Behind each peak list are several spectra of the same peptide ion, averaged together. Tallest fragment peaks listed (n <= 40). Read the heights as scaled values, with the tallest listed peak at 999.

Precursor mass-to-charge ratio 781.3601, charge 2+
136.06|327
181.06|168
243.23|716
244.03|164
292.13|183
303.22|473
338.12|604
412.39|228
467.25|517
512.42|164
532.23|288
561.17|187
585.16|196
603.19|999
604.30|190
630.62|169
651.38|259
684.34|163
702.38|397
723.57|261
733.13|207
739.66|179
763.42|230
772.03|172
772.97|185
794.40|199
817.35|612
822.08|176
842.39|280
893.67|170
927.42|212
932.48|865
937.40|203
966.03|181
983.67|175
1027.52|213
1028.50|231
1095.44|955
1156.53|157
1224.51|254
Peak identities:
303.22	y2 +QR
532.23	y4 +ND
603.19	y5 +A
702.38	y6 +V
817.35	y7 +D
932.48	y8 +D
1095.44	y9 +Y
1224.51	y10 +E
338.12	b3 +Q(pyro)LL
467.25	b4 +E
585.16	y5-H2O
684.34	y6-H2O
842.39	b7-H2O
136.06	imm. Y
604.30	y5 isotope
Interpretation: Q(pyro)LLEYDDVANDQR
Certainty: 0.99
Other contenders: none
Mods: cyclisation to pyroglutamate on Q1
Molecular formula: C66H100N18O26
Calculated mass: 1560.7056 Da
Cleavages seen: 8 of 12

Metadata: The sample comes from Escherichia coli. Fragmentation used: HCD. Fragment tolerance: 0.5 m/z.